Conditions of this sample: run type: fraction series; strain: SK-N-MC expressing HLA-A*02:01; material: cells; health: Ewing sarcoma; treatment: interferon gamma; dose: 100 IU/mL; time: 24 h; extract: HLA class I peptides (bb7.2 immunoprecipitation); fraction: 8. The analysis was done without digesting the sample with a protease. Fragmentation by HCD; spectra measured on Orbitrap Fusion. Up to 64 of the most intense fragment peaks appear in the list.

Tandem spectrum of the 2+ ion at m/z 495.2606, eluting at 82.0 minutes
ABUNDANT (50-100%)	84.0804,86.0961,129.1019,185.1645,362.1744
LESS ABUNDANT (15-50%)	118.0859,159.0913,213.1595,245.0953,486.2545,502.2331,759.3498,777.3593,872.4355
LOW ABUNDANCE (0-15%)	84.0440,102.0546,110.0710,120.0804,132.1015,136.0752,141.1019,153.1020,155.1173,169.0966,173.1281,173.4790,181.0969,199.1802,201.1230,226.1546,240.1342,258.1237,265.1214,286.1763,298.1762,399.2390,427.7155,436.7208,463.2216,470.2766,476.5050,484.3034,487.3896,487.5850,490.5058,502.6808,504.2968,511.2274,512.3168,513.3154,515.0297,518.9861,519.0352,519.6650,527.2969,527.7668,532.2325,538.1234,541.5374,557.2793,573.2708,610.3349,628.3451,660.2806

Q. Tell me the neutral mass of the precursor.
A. With 1.00728 as the proton mass, (m/z − 1.00728) × 2 = 988.507 Da.

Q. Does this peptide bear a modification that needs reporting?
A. Modified: yes (oxidation on M8).

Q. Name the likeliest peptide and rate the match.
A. VLWAGTPM[Oxidation]V
Confidence in the match: secure, 99%

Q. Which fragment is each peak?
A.
118.0859  y1
265.1214  y2
362.1744  y3
463.2216  y4
777.3593  y7
213.1595  b2
399.2390  b3
470.2766  b4
527.2969  b5
628.3451  b6
872.4355  b8
201.1230  y2-CH4SO
298.1762  y3-CH4SO
502.2331  y5-H2O
573.2708  y6-H2O
759.3498  y7-H2O
610.3349  b6-H2O
185.1645  a2
486.2545  precursor-H2O 2+
245.0953  internal-PM[Oxidation]
258.1237  internal-WA
86.0961  Imm-L/I
159.0913  Imm-W

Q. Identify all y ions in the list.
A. y1, y2, y3, y4 and y7.

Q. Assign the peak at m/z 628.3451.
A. The identity of the m/z 628.3451 peak is b6: the first 6 residues (VLWAGT), charge 1+.